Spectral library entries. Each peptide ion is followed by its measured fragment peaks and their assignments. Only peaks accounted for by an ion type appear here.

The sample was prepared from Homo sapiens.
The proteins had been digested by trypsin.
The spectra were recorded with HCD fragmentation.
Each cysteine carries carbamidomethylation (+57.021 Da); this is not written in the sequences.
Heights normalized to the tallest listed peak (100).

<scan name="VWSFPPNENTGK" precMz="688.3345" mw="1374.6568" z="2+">
<Mz>120.081 129.102 147.113 159.091 204.135 258.160 286.154 355.173 373.184 428.711 662.317 838.399 839.393 856.414 1003.485 1090.515</Mz>
<ab>4 17 4 3 5 21 27 29 15 9 5 6 8 100 14 27</ab>
<assignment>"imm F" "y1-H2O" "y1" "imm W" "y2" "a2" "b2" "b3-H2O" "b3" "y8^2" "y6" "y8-H2O" "y8-NH3" "y8" "y9" "y10"</assignment>
</scan>
Assignment confidence: secure

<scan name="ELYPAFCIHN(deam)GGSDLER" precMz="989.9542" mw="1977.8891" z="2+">
<Mz>136.075 175.119 215.139 243.134 316.165 417.245 485.236 733.350 787.356 787.863 848.380 981.449 985.431 1476.657 1573.709</Mz>
<ab>69 31 51 66 16 40 9 100 70 90 84 44 69 17 44</ab>
<assignment>"imm Y" "y1" "a2" "b2" "internal-PAF" "y3" "b4-H2O" "y7" "y14^2" "y14^2+i" "y8" "parent-NH3^2" "y9" "y13" "y14"</assignment>
</scan>
Assignment confidence: secure

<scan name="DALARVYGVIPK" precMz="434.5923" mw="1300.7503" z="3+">
<Mz>101.108 129.103 130.087 136.076 147.113 159.077 187.072 226.155 244.166 357.250 466.292 501.810 513.341 527.297 558.352 626.363</Mz>
<ab>3 46 10 39 27 79 30 22 100 5 3 26 6 3 23 3</ab>
<assignment>"imm K" "y1-H2O" "y1-NH3" "imm Y" "y1" "a2" "b2" "y2-H2O" "y2" "y3" "y8^2" "y9^2" "y5" "b5" "y10^2" "b6"</assignment>
</scan>
Assignment confidence: secure

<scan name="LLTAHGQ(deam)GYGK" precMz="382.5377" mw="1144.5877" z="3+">
<Mz>110.072 129.103 130.087 136.076 145.098 147.113 173.093 186.124 187.108 187.145 195.089 197.129 199.181 204.135 209.104 215.139 227.176 310.152 374.176 409.694 424.219 451.212 460.218 507.758 516.765 553.258 610.286 730.318 747.345 818.384</Mz>
<ab>35 34 9 16 12 13 8 8 2 4 4 12 55 22 4 3 10 12 100 16 13 7 49 11 26 3 54 2 29 11</ab>
<assignment>"imm H" "y1-H2O" "y1-NH3" "imm Y" "internal-TA-CO" "y1" "internal-TA" "y2-H2O" "y2-NH3" "internal-LT-CO" "internal-HG" "internal-LT-H2O" "a2" "y2" "internal-AH" "internal-LT" "b2" "internal-TAH" "y7^2" "y8^2" "y4" "y9-H2O^2" "y9^2" "y10-H2O^2" "y10^2" "y5" "y6" "y7-NH3" "y7" "y8"</assignment>
</scan>
Assignment confidence: secure

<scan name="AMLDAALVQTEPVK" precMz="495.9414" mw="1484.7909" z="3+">
<Mz>101.072 104.054 129.103 130.087 147.113 175.091 203.085 256.167 258.109 300.156 342.190 343.235 371.193 454.267 502.234 573.327 683.376 684.362 701.383 800.453</Mz>
<ab>21 13 56 38 89 57 43 41 32 22 20 100 33 15 11 35 30 58 66 41</ab>
<assignment>"imm Q" "imm M" "y1-H2O" "y1-NH3" "y1" "a2" "b2" "internal-AAL" "internal-DAA" "internal-LDA" "y6-H2O^2" "y3" "internal-LDAA" "y4-H2O" "b5" "y5" "y6-H2O" "y6-NH3" "y6" "y7"</assignment>
</scan>
Assignment confidence: secure